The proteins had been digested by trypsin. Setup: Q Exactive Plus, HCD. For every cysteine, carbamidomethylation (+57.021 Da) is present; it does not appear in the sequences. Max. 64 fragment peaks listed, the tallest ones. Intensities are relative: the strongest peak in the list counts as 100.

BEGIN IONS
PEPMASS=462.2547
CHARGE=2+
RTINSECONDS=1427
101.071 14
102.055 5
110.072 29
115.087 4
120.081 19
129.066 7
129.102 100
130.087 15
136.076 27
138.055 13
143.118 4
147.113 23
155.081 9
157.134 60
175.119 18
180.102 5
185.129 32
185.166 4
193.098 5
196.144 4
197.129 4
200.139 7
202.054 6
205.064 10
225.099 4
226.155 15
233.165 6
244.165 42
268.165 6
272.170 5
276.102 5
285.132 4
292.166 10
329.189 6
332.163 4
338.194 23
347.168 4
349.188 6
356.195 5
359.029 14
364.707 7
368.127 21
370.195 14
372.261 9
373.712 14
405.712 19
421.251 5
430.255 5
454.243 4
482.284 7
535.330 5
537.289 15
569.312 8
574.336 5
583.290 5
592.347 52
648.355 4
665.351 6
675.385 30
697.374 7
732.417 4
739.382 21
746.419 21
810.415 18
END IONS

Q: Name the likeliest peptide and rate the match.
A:
- LAM[Oxidation]GYKPK	0.99

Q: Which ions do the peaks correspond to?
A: 129.102: y1-H2O, 130.087: y1-NH3, 136.076: imm Y, 147.113: y1, 157.134: a2, 185.129: b2, 226.155: y2-H2O, 244.165: y2, 268.165: y4++, 276.102: int. AM[Oxidation]G, 332.163: b3, 338.194: y6-CH4SO++, 349.188: int. GYK, 368.127: int. M[Oxidation]GY, 370.195: y6++, 372.261: y3, 373.712: y7-CH4SO++, 405.712: y7++, 430.255: precursor-CH4SO++, 535.330: y4, 592.347: y5, 675.385: y6-CH4SO, 739.382: y6, 746.419: y7-CH4SO, 810.415: y7

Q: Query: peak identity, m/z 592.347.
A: The ion y5 accounts for m/z 592.347: the last 5 residues (GYKPK), charge 1+.

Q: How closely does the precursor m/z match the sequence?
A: m/z (calc) = 462.2546; error = +0.2 ppm.

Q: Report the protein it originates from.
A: Trifunctional enzyme subunit beta, mitochondrial (HADHB, P55084), residues 327 to 334.